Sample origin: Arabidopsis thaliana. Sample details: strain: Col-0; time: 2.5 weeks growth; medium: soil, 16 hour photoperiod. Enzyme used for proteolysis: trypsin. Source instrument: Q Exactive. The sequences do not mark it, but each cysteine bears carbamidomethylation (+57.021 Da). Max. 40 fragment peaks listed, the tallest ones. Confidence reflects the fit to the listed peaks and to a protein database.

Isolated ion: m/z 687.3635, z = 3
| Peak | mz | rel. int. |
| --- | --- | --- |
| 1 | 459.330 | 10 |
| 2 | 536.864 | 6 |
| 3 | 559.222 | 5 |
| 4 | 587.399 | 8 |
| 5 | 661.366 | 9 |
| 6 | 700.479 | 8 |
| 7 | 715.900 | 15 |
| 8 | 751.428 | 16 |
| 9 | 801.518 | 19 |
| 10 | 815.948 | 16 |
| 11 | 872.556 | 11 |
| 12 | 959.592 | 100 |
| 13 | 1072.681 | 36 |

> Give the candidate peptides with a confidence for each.
1. EATQEADGWISATIQALKK (near certain, 99%)

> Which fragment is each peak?
ion	m/z
y4	459.330
y5	587.399
y6	700.479
y13++	715.900
y14++	751.428
y7	801.518
y15++	815.948
y8	872.556
y9	959.592
y10	1072.681